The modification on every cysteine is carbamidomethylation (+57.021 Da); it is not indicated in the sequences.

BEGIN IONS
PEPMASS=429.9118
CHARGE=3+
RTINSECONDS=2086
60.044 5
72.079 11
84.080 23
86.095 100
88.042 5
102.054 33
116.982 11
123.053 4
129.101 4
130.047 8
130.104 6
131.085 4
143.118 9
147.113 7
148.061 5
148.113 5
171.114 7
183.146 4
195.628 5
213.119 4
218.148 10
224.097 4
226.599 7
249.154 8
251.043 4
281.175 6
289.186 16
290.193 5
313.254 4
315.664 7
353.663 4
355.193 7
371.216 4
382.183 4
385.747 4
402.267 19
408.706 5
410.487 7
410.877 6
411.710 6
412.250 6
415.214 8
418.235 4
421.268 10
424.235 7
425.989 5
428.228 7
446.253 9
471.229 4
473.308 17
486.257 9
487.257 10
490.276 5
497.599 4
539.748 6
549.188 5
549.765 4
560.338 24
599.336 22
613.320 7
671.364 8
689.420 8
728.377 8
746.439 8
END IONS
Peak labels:
| m/z | ion |
|---|---|
| 147.11 | y(1) |
| 218.15 | y(2) |
| 289.19 | y(3) |
| 402.27 | y(4) |
| 473.31 | y(5) |
| 560.34 | y(6) |
| 486.26 | b(4) |
| 599.34 | b(5) |
| 728.38 | b(6) |
| 129.10 | y(1)-H2O |
| 671.36 | y(7)-H2O |
| 102.05 | a(1) |
| 424.24 | precursor-NH3³⁺ |
| 60.04 | S immonium |
| 72.08 | V immonium |
| 84.08 | K-NH3 immonium |
| 86.10 | L/I immonium |
Proposed peptide: EVKELESAIAAK, 0.99
Chemical formula: C56H98N14O20; Monoisotopic mass: 1286.7082 Da; Error: +4.2 ppm; Intensity explained: 54%; Cleavages seen: 8 of 11; Protein match: Peroxisomal and mitochondrial division factor 2 (L484_021397, W9RHF1); Residues: 189-200; Precursor neutral mass: 1286.714 Da; Residues the ladder does not order: E1-E4

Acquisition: Biological source: Morus alba. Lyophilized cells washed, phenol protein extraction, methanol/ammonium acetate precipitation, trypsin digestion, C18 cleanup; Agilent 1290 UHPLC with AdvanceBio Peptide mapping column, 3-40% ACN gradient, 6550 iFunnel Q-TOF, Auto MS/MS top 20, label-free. Experimental condition: material: suspension culture cells; extract: total protein, phenol extraction, tryptic digest. Peptides were produced with trypsin as the protease. The fragmentation method was CID, and the measurements were made on 6550 iFunnel Q-TOF LC/MS.